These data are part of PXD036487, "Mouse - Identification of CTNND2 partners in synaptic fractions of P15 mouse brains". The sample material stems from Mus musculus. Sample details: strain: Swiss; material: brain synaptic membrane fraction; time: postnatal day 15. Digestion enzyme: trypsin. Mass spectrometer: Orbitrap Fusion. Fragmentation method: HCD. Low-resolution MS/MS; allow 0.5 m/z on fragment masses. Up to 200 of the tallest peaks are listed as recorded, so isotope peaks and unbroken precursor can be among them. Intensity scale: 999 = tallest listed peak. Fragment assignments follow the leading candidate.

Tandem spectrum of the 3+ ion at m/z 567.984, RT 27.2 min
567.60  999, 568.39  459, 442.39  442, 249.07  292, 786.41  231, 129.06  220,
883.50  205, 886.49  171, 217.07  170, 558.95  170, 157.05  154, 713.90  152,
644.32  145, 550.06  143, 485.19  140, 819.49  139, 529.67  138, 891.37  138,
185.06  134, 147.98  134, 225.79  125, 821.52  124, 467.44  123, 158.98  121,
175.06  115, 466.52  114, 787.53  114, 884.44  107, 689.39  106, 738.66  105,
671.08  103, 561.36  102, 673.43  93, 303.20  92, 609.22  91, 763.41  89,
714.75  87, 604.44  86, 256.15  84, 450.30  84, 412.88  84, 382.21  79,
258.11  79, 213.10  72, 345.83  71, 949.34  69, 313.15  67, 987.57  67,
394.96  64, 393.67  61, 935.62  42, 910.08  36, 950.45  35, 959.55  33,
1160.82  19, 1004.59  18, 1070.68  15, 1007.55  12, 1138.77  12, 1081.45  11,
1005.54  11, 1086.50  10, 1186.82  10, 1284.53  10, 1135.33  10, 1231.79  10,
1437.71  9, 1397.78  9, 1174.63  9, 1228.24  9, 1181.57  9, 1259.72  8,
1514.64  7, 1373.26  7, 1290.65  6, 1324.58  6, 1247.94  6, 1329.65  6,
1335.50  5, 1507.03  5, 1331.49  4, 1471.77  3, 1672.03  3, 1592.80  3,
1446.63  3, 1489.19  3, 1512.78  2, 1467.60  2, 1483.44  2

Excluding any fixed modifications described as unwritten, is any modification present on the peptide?
No modification to report.

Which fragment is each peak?
175.06 y1, 689.39 y6, 786.41 y7, 393.67 y7(2+), 883.50 y8, 442.39 y8(2+), 550.06 y10(2+), 256.15 b2, 450.30 b4, 225.79 b4(2+), 604.44 b6, 819.49 b8, 157.05 y1-18, 1081.45 y10-17, 673.43 b7-18, 129.06 a1, 787.53 y7+i, 884.44 y8+i

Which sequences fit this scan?
RVPPPGSQPPVLNTSR 99%